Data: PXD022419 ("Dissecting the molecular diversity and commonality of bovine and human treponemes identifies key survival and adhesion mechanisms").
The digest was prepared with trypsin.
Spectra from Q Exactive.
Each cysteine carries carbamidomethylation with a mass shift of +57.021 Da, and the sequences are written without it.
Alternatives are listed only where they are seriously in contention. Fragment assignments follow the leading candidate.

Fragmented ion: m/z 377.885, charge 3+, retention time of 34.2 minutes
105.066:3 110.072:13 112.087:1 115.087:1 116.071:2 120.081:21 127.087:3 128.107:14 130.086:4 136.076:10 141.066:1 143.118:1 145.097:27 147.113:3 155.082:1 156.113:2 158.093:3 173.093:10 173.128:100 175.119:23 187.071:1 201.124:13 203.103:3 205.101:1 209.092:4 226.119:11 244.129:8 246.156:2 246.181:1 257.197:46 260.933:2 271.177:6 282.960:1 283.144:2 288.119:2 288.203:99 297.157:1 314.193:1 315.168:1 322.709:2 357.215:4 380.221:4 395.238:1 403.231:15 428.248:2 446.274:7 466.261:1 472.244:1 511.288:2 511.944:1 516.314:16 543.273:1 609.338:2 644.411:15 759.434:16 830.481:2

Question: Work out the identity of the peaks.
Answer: y1 +R at 175.119 | y2 +I at 288.203 | y3 +D at 403.231 | y4 +I at 516.314 | y5 +K at 644.411 | y5++ at 322.709 | y6 +D at 759.434 | y6++ at 380.221 | y7 +A at 830.481 | y8++ +T at 466.261 | b2 +SI at 201.124 | y1-NH3 at 158.093 | y2-NH3 at 271.177 | y5-NH3++ at 314.193 | a2 at 173.128 | internal TA-CO at 145.097 | internal TA-H2O at 155.082 | internal TA at 173.093 | internal AD at 187.071 | internal DK at 244.129 | internal TAD at 288.119 | internal ADK at 315.168 | internal DKI at 357.215 | internal ADKI at 428.248 | internal DKID at 472.244 | immonium R-NH3 at 112.087

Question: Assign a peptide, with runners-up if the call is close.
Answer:
1. SITADKIDIR	confident, 99%

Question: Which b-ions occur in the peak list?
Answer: b2.